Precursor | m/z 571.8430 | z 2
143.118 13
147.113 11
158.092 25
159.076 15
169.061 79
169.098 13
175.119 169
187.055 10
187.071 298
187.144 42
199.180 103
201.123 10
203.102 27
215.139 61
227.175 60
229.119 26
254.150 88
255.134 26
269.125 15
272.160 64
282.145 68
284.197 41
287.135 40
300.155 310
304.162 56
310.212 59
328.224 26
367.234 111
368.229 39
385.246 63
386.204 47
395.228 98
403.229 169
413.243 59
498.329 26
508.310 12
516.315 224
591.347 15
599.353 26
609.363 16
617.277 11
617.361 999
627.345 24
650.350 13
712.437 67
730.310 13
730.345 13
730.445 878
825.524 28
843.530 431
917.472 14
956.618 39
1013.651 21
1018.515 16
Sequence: EGLLLTIVER
Reliability: 0.99
Modifications: none
Chemical formula: C51H91N13O16
Monoisotopic mass: 1141.6707 Da
Protein match: TetR family transcriptional regulator (B9G79_04060, A0A1Z3N5Q6)
Position in protein: 72-81
Precursor neutral mass: 1141.671 Da
Matched peaks:
y1-NH3 158.092
a2 159.076
b2-H2O 169.061
y1 175.119
b2 187.071
internal LT-CO 187.144
internal LL-CO 199.180
internal VE-CO 201.123
internal LT 215.139
internal LL 227.175
internal VE 229.119
a3 272.160
b3-H2O 282.145
internal GLL 284.197
y2-NH3 287.135
b3 300.155
y2 304.162
internal LLT-H2O 310.212
internal LLT 328.224
a4 385.246
y3-NH3 386.204
b4-H2O 395.228
y3 403.229
b4 413.243
b5-H2O 508.310
y4 516.315
y5-H2O 599.353
b6-H2O 609.363
y5 617.361
y6-H2O 712.437
y6 730.445
y7-H2O 825.524
y7 843.530
y8 956.618

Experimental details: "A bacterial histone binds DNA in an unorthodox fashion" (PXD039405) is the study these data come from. Sample details: organism: Bdellovibrio bacteriovorus; material: cells; extract: whole cell extract; method: Q Exactive, HCD, 120 min gradient. Peptides were generated by digestion with trypsin. How were the ions fragmented? By HCD.